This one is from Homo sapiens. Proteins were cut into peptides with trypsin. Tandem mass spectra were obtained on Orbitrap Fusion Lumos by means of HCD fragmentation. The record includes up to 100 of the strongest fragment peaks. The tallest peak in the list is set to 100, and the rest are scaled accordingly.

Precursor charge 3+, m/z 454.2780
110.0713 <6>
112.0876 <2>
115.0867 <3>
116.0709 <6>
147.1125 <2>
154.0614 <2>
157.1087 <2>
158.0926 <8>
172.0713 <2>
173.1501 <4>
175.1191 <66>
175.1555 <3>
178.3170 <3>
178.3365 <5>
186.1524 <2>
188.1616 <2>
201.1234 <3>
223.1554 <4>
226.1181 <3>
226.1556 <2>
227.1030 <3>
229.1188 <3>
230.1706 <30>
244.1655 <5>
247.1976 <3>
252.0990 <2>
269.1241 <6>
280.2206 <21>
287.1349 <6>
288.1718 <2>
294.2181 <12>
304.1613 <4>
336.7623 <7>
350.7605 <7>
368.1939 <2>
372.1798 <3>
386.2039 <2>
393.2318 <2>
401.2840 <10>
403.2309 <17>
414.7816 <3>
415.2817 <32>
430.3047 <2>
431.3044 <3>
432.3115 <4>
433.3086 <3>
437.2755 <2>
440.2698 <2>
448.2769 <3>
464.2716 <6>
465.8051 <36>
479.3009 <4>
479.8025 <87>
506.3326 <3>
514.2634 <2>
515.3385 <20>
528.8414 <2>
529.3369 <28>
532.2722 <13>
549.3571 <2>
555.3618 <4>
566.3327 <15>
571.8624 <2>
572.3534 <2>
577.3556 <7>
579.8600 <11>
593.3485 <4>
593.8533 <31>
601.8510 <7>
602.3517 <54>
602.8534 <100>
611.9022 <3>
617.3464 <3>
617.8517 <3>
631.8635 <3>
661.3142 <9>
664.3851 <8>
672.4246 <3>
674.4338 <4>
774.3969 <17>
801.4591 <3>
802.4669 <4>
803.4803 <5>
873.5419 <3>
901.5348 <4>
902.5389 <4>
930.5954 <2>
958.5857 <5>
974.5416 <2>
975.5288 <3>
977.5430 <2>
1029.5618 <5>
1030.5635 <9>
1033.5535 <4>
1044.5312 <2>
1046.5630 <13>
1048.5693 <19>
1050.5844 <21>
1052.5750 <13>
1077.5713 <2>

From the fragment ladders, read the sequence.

The precursor sits at m/z 454.2780 with charge 3+, so the neutral mass is 1359.812 Da.

y-ion ladder, read starting at the C-terminus, from H2O plus a proton (19.018):
y1 175.1191: +156.1013 = R
y2 304.1613: +129.0422 = E
y3 403.2309: +99.0696 = V
y4 532.2722: +129.0413 = E
y5 661.3142: +129.0420 = E
y6 774.3969: +113.0827 = L/I
From: last y ion; to: whole peptide (MH+); difference: 586.42 = K(+229.16) with the terminal +229.16

Result: [+229.1629]-K[+229.1629]LEEVER, 1359.813 Da (calculated). These steps cannot tell L from I.

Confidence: almost certain
Explained peaks: {"b4++": 479.8025, "y1": 175.1191, "b3++": 415.2817, "b6++": 593.8533, "tag ion": 230.1706, "b5++": 529.3369, "y6": 774.3969, "y3": 403.2309, "y4": 532.2722, "b1++": 294.2181, "y5": 661.3142, "y1-NH3": 158.0926, "b2++": 350.7605, "y2-NH3": 287.1349, "y2": 304.1613, "prec-H2O+++": 448.2769, "internal LEE": 372.1798, "imm R-NH3": 112.0876, "y3-NH3": 386.2039, "y4-H2O": 514.2634, "y1-H2O": 157.1087}